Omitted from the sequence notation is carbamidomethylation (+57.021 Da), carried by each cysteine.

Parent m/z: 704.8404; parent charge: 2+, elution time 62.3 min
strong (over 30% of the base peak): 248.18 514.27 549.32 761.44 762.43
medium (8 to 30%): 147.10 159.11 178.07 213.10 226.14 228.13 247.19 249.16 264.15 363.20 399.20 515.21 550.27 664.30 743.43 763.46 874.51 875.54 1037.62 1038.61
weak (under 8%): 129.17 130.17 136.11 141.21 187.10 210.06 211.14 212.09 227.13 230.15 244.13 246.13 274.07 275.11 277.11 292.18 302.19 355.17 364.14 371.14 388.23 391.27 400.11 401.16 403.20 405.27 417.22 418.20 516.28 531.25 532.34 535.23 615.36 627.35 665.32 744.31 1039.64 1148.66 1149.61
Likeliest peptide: GSVQYLPDWDTK
Probability correct: 99%
Also possible: n/a
Modifications: none
Molecular formula: C64H93N15O21
Monoisotopic mass: 1407.6670 Da
Mass error: -0.6 ppm
Share of listed intensity explained: 58%
Backbone bonds with an ion: 9 of 11
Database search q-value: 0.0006
Observed mass: 1407.666 Da
Fragment assignments:
  761.44 y6
  762.43 y6 isotope
  248.18 y2
  549.32 y4
  226.14 b3-H2O
  1037.62 y8
  874.51 y7
  159.11 Imm-W
  550.27 y4 isotope
  363.20 y3
  1038.61 y8 isotope
  664.30 y5
  875.54 y7 isotope
  743.43 y6-H2O
  147.10 y1
  129.17 y1-H2O
  244.13 b3
  136.11 Imm-Y
  1148.66 y9-NH3
  531.25 y4-H2O
  355.17 b4-NH3
  230.15 y2-H2O
  665.32 y5 isotope
  535.23 b5
  364.14 y3 isotope
  1149.61 y9-NH3 isotope

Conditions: Digestion of the proteins employed trypsin. Fragmentation = HCD. Fragment m/z values are accurate only to about 0.5.